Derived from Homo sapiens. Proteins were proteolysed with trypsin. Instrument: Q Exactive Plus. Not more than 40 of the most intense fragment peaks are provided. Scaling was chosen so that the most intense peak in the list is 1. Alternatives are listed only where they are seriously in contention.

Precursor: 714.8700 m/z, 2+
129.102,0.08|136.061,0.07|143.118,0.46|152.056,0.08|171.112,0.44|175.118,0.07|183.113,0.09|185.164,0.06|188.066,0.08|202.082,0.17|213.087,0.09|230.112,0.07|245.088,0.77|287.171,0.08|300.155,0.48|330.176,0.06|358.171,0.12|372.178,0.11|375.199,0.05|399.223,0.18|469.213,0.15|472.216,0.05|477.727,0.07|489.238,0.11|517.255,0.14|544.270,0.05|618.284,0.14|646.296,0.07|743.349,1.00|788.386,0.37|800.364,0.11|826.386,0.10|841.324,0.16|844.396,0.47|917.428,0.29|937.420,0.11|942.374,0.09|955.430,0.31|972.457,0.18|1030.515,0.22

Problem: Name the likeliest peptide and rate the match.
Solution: GIEVIEGLENNNK
Confidence: 99%

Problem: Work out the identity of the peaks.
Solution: 129.102 -> y1-H2O, 143.118 -> a2, 171.112 -> b2, 300.155 -> b3, 358.171 -> y3-NH3, 375.199 -> y3, 399.223 -> b4, 472.216 -> y4-NH3, 489.238 -> y4, 618.284 -> y5, 788.386 -> y7, 917.428 -> y8, 1030.515 -> y9

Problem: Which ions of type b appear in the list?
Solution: b2, b3 and b4.